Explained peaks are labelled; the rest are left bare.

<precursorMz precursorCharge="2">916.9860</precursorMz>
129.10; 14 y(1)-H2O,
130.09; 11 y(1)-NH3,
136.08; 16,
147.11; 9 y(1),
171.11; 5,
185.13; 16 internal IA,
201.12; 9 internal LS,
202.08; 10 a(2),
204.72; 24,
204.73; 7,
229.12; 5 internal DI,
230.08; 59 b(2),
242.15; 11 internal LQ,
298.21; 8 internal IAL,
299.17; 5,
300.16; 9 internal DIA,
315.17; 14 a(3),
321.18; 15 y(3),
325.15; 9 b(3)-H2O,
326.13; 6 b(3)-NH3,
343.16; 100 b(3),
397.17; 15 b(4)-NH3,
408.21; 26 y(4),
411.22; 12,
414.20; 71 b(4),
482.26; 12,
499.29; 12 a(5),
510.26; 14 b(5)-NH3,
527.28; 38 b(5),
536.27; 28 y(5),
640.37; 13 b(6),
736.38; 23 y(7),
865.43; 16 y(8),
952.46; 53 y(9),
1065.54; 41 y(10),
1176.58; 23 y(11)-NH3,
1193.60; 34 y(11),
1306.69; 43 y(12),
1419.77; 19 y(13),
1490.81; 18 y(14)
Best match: NDIALLQLSESIQSSSK - 0.99
Elemental formula: C77H133N21O30; Calculated monoisotopic mass: 1831.9527 Da; Cleavages seen: 13 of 16; Precursor neutral mass: 1831.957 Da

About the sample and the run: Digestion was done with trypsin. Which instrument? Q Exactive.